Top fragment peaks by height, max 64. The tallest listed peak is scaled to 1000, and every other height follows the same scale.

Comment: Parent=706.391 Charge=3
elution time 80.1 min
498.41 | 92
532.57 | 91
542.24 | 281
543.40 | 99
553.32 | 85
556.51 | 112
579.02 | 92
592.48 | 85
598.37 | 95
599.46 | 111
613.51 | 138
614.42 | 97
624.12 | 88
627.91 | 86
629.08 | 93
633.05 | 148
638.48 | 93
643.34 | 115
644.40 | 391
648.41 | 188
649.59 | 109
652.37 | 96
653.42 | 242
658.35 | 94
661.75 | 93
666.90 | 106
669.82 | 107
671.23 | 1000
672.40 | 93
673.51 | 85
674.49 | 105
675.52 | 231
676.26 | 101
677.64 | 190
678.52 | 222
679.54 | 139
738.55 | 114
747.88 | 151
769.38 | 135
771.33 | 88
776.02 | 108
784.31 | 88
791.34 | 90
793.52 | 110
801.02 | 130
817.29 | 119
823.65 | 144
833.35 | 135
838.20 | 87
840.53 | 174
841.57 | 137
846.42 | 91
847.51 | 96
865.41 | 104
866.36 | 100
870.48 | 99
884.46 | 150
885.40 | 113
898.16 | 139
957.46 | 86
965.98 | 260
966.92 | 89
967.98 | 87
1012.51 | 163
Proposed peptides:
1. SVK[+8.0142]DIEIVNVQDSEYVK[+8.0142]K[+8.0142] | very strong
Mods: a heavy SILAC label on K3, a heavy SILAC label on K17 and a heavy SILAC label on K18 | Monoisotopic mass: 2116.1478 Da | Intensity explained: 21% | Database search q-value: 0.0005 | Source protein: Dystonin (DST, Q03001) | Taxon: Homo sapiens | Precursor neutral mass: 2116.151 Da
Fragment assignments:
553.32  y4 or b10^2+
556.51  y9^2+
613.51  y10^2+
644.40  y16^3+
769.38  y6
793.52  b7
840.53  y14^2+
884.46  y7
898.16  y15^2+
965.98  y16^2+
1012.51  y8

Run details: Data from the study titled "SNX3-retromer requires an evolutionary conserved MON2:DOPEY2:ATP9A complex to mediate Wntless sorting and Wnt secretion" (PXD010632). The sample was prepared from Homo sapiens. Conditions of this sample: strain: RPE-1; material: cell lysate; extract: GFP nanotrap immunoprecipitation; silac channels: GFP (light), GFP-SNX3 (medium), GFP-SNX12 (heavy). Protease used: trypsin. Spectra were acquired by CID fragmentation; the instrument was LTQ Orbitrap Velos. Fragments were measured at unit resolution, so match them within 0.5 m/z.